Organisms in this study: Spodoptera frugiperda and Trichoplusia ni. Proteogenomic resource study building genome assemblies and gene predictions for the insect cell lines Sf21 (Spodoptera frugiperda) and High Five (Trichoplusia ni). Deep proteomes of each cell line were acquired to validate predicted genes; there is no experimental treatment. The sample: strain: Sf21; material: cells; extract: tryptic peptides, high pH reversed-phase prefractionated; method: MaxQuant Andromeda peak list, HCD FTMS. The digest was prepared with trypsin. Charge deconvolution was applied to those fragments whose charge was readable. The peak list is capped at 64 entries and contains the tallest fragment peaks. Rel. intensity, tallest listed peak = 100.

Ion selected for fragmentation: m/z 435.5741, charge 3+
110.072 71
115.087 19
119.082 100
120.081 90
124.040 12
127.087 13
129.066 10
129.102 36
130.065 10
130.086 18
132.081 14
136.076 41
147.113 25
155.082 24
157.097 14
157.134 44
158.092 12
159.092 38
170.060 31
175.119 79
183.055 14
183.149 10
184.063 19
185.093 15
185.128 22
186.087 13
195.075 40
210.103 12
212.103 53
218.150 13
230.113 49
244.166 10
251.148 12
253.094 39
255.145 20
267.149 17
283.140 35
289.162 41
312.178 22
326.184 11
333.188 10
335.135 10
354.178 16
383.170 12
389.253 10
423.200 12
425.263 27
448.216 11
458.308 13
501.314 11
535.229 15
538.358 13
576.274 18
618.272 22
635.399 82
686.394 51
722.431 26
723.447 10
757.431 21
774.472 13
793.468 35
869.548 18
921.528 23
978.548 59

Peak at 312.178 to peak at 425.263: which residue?
The match is leucine or isoleucine (L/I): gap 113.085, residue mass 113.084.

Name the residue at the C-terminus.
Arginine, symbol R.

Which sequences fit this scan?
TQPGGAASPLLHR
Confidence: firm

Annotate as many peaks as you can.
| m/z | ion |
|---|---|
| 635.40 | y5 |
| 175.12 | y1 |
| 110.07 | H immonium |
| 978.55 | y10 |
| 212.10 | b2-H2O |
| 230.11 | b2 |
| 283.14 | internal QPG |
| 793.47 | y7 |
| 425.26 | y3 |
| 722.43 | y6 |
| 921.53 | y9 |
| 312.18 | y2 |
| 354.18 | internal PGGAA |
| 186.09 | internal GGA |
| 423.20 | b5-H2O |
| 158.09 | y1-NH3 |

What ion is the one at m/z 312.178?
m/z: 312.178 | Ion: y2 | Description: the last 2 residues (HR), charge 1+